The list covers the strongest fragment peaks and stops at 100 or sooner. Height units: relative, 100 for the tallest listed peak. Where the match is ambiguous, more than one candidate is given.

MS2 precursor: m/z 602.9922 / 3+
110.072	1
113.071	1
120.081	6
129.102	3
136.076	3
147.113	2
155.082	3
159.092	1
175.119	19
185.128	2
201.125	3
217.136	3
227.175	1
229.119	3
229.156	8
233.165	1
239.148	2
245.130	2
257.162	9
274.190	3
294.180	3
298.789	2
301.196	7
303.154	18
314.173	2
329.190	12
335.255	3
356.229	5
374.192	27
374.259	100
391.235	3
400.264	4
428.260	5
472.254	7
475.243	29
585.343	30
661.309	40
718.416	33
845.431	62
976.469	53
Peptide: KYALELIMAIADHYR, 0.90
Chemical formula: C83H131N21O22S; Monoisotopic mass: 1805.9498 Da; Error: +2.7 ppm; Intensity explained: 47%; Bonds covered: 6 of 14; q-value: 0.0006; Protein: Serine/threonine-protein phosphatase (TGRH88_064690, A0A7J6JWH4); Residues: 240-254; Taxon: Toxoplasma gondii; Observed mass: 1805.955 Da
Peak identities:
mz,ion
110.072,immonium H
136.076,immonium Y
175.119,y1
185.128,int. AL
227.175,int. LI
314.173,int. ALE
475.243,y3
661.309,y5
718.416,b6
845.431,y7
976.469,y8

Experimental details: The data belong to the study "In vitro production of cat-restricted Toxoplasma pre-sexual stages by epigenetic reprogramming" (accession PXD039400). The study's record names Homo sapiens and Toxoplasma gondii RH. Infected human fibroblasts were lysed in cell lysis buffer. Proteins were stacked on a NuPAGE gel and digested in-gel with trypsin. NanoLC-MS/MS used a 200 cm µPAC column, a 360-min gradient and a Q Exactive HF. The proteins underwent trypsin digestion. The peptides were measured on Q Exactive HF.